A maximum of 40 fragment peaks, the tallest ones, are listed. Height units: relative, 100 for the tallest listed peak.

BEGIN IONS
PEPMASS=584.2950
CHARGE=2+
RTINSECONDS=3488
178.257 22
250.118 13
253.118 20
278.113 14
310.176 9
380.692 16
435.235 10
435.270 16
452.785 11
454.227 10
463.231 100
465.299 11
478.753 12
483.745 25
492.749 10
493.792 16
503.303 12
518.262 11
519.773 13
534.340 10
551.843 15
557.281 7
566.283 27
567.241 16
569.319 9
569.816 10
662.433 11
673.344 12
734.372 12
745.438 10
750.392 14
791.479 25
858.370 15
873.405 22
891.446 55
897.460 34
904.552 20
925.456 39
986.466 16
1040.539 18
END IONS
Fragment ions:
| m/z | ion |
|---|---|
| 253.118 | y2 +SF |
| 925.456 | y7 |
| 463.231 | y7^2 |
| 519.773 | y8^2 +L |
| 454.227 | y7-H2O^2 |
| 750.392 | b6-H2O |
| 897.460 | b7-H2O |
| 492.749 | b8-H2O^2 |
| 673.344 | int(PKHYF) |
Top candidate: ELPKHYFSF
Estimated confidence: 90%
Modifications: none | Molecular formula: C58H78N12O14 | Theoretical neutral mass: 1166.5760 Da | Error: -0.5 ppm | Matched intensity: 34% | Backbone bonds with an ion: 3 of 8 | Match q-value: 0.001

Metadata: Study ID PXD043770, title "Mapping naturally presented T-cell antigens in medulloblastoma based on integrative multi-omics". In terms of species, the sample is from Homo sapiens. Sample conditions: material: brain tumor tissue; clinical group: medulloblastoma; extract: HLA class I immunoprecipitation (W6/32). Note that the peptides were measured with no protease digestion. The instrument in this experiment was Orbitrap Fusion Lumos; ions were fragmented by CID.